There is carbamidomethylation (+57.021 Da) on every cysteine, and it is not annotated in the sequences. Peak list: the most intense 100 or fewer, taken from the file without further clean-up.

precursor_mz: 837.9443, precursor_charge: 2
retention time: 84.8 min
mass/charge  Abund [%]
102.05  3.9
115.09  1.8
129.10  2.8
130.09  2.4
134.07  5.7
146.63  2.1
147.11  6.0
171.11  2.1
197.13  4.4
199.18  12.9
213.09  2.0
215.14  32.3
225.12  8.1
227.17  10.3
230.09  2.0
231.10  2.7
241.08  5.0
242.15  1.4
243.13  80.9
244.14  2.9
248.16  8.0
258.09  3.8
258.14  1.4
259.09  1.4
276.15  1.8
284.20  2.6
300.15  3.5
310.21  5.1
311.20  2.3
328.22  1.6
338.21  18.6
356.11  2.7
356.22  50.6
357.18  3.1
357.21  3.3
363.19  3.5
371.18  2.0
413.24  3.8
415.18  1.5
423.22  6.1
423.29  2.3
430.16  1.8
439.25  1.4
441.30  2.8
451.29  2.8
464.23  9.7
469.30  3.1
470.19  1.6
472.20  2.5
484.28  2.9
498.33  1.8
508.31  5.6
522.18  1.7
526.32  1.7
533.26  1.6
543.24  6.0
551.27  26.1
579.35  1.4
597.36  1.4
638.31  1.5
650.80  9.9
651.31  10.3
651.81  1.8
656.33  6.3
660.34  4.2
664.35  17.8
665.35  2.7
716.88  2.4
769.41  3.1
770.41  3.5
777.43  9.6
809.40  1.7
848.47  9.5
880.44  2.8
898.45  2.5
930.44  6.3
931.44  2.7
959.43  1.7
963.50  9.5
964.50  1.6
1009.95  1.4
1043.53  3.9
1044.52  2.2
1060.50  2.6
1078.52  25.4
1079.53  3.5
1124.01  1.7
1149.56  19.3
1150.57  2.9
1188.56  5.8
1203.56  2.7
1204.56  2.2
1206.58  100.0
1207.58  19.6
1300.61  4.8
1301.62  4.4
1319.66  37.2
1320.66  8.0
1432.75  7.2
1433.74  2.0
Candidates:
#1 ELLLGADDALLSTDTK 99%
Molecular formula: C72H123N17O28; Monoisotopic mass: 1673.8723 Da; Bonds covered: 14 of 15; Protein: NAD(P)-binding domain-containing protein (AXG93_3437s1150, A0A176W1I1); Protein's organism: Marchantia polymorpha
Matched peaks:
y1+ +K 147.11
y2+ +T 248.16
y3+ +D 363.19
y4+ +T 464.23
y5+ +S 551.27
y6+ +L 664.35
y7+ +L 777.43
y8+ +A 848.47
y9+ +D 963.50
y10+ +D 1078.52
y11+ +A 1149.56
y12+ +G 1206.58
y13+ +L 1319.66
y13++ 660.34
y14+ +L 1432.75
y14++ 716.88
b2+ +EL 243.13
b3+ +L 356.22
b4+ +L 469.30
b5+ +G 526.32
b6+ +A 597.36
b9+ +DDA 898.45
y1-H2O+ 129.10
y1-NH3+ 130.09
y5-H2O+ 533.26
b2-H2O+ 225.12
b3-H2O+ 338.21
b4-H2O+ 451.29
b5-H2O+ 508.31
b6-H2O+ 579.35
b8-H2O+ 809.40
b9-H2O+ 880.44
a1+ 102.05
a2+ 215.14
a3+ 328.22
a4+ 441.30
a5+ 498.33
internal-LG 171.11
internal-LL-CO 199.18
internal-LL 227.17
internal-LGA 242.15
internal-LLG 284.20
internal-DAL 300.15
internal-LGAD 357.18
internal-DALL 413.24
internal-DDAL 415.18
b2+ M+1 244.14
y6+ M+1 665.35
y9+ M+1 964.50
y10+ M+1 1079.53
y11+ M+1 1150.57
y12+ M+1 1207.58
y13+ M+1 1320.66

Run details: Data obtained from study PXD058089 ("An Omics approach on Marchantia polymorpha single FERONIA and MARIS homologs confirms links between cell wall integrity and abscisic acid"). Sample from Marchantia polymorpha. Sample details: run type: fraction series; material: thallus with rhizoids; pooled conditions: Tak-1, Tak-2, Mpfer-1, Mpmri-1; extract: strong cation exchange fractionation; fraction: SCX fraction 5. The protease here was trypsin. Recorded with HCD fragmentation (instrument: Q Exactive Plus).